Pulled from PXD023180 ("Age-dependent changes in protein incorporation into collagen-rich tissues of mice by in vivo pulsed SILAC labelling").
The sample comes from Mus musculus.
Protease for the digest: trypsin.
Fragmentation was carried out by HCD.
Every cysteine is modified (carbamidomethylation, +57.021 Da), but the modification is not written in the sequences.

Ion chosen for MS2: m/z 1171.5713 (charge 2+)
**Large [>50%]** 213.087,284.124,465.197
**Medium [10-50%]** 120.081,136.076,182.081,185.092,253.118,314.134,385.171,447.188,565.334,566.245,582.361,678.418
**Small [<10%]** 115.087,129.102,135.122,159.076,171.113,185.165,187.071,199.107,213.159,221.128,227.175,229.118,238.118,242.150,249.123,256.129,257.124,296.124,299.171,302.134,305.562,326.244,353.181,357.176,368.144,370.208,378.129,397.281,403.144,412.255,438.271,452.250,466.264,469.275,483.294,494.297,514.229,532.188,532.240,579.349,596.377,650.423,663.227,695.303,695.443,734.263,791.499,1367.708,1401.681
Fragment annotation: 182.081 -> y1, 253.118 -> y2, 368.144 -> y3, 465.197 -> y4, 566.245 -> y5, 213.159 -> b2, 326.244 -> b3, 397.281 -> b4, 582.361 -> b6, 695.443 -> b7, 1367.708 -> b13, 447.188 -> y4-H2O, 695.303 -> y6-H2O, 494.297 -> b5-NH3, 565.334 -> b6-NH3, 678.418 -> b7-NH3, 791.499 -> b8-NH3, 185.165 -> a2, 159.076 -> int(EG-CO), 171.113 -> int(TP-CO), 185.092 -> int(PD-CO), 187.071 -> int(EG), 199.107 -> int(TP), 213.087 -> int(PD), 221.128 -> int(FT-CO), 227.175 -> int(LI), 249.123 -> int(FT), 257.124 -> int(ANA), 284.124 -> int(PDA), 296.124 -> int(TPD-H2O), 299.171 -> int(IAN), 314.134 -> int(TPD), 370.208 -> int(IANA), 385.171 -> int(TPDA), 412.255 -> int(NALI), 120.081 -> immonium F, 136.076 -> immonium Y
Candidate sequences: {"LVIANALIEDEGEYVFTPDAY": 0.99}
Modifications: none
Calculated mass: 2341.1366 Da
Precursor error: -3.6 ppm
Explained intensity: 81%
Bonds covered: 11 of 20
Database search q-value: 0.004
From protein: Myosin-binding protein C, slow-type (Mybpc1, A0A571BEN1)
Residues: 475-495